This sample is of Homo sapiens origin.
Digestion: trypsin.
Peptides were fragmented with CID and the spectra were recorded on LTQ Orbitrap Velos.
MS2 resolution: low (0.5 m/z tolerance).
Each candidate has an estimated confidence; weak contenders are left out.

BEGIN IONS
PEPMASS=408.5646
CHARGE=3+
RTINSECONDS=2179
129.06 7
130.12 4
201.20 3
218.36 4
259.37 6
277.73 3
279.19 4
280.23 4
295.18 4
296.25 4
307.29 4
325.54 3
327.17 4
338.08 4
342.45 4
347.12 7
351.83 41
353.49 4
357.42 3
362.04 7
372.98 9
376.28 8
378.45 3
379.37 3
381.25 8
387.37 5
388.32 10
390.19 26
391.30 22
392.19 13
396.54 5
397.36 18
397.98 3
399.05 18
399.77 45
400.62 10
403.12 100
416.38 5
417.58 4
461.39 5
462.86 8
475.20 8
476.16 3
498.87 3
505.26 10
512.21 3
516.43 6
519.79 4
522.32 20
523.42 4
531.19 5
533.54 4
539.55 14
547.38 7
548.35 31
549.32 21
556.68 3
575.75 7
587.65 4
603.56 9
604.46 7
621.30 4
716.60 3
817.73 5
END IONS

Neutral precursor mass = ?
Mass (neutral) 1222.672 Da, computed as (m/z − 1.00728) × 3.

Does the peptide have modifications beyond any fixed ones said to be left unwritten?
No modifications to list.

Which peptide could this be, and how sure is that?
KFMDVSQLKK (confidence 99%)

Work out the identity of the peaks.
[(351.83, "y_6++"), (388.32, "y_3"), (390.19, "b_3-NH3"), (475.20, "y_8++ or b_8++"), (505.26, "b_4-NH3"), (516.43, "y_4"), (522.32, "b_4"), (523.42, "b_4 M+1"), (539.55, "b_9++ or y_9-H2O++"), (548.35, "y_9++"), (603.56, "y_5"), (621.30, "b_5")]

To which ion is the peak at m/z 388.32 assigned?
The peak at m/z 388.32 is the ion y_3, which here means the last 3 residues (LKK), charge 1+.

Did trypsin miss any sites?
Total missed: 2 (after K1 and K9).

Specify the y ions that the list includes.
y3, y4, y5, y6 and y9.